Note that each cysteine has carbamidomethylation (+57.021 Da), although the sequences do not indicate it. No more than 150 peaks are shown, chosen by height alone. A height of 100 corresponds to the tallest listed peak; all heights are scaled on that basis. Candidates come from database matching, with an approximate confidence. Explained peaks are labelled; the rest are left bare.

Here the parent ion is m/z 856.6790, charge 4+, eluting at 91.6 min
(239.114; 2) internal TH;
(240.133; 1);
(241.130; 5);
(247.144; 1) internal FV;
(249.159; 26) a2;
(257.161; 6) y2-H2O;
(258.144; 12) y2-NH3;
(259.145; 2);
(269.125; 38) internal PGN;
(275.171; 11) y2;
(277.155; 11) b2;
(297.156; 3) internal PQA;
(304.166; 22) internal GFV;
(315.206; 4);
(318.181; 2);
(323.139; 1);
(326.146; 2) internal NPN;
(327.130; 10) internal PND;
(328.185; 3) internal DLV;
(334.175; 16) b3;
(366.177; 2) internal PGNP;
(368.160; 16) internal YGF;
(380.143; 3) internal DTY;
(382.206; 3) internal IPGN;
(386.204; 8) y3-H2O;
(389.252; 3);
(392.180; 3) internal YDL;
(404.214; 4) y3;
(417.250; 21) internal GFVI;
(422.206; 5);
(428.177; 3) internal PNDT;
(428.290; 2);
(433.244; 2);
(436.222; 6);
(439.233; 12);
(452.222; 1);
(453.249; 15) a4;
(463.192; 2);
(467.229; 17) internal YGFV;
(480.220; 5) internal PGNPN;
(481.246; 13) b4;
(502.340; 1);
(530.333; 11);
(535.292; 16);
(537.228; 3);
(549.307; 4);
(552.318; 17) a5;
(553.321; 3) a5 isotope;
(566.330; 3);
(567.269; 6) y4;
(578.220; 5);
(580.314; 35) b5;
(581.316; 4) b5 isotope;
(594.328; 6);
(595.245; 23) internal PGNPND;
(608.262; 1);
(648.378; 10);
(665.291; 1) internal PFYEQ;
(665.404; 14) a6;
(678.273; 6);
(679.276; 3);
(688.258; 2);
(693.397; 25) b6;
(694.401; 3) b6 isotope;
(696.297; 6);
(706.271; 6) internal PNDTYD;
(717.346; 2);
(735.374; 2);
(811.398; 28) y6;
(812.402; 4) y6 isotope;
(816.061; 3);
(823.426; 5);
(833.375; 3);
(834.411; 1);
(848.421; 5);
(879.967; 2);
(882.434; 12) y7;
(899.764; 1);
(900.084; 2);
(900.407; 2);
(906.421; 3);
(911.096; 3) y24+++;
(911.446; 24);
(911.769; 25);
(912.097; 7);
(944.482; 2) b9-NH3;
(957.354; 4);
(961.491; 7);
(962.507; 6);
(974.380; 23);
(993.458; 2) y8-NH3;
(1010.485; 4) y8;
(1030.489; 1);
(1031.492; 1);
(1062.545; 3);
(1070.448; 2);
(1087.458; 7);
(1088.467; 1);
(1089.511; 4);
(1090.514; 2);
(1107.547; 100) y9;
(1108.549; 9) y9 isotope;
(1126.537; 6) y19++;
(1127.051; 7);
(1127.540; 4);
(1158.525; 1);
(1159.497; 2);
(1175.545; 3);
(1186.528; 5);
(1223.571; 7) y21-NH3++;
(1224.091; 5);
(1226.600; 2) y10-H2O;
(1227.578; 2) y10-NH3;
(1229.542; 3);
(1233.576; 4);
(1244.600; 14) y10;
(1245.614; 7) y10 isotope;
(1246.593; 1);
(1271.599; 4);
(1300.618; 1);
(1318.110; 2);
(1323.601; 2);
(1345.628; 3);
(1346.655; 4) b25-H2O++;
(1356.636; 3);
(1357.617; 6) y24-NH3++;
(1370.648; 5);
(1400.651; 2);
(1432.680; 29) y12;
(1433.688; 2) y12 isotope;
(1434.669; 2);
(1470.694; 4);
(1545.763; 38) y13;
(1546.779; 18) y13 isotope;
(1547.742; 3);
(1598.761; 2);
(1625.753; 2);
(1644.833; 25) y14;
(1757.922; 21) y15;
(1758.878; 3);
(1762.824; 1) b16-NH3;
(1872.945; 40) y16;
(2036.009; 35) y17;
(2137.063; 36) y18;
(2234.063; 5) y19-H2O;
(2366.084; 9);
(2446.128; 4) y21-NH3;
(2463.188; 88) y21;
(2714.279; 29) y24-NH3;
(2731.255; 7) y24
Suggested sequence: LYGFVIPGNPNDTYDLVLSTHPQAPFYEQK, 0.99
Mass error: +1.3 ppm; Explained intensity: 74%; Backbone bonds with an ion: 22 of 29; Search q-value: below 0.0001; Order not shown by the fragments: L1-Y2, P7-N9, P10-N11, S19-T20, P25-F26, Q29-K30

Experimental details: The sample analysed here came from Sordaria macrospora. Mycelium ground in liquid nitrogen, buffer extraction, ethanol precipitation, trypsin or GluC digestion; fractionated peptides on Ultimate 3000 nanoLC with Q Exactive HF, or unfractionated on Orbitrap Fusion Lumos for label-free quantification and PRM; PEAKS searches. The sample: strain: R19027 (wild type); genotype: wild type; genome: PRJNA391581; material: mycelium; time: 7 days; medium: BMM liquid medium; method: trypsin digestion, pH 8. The digestion used trypsin.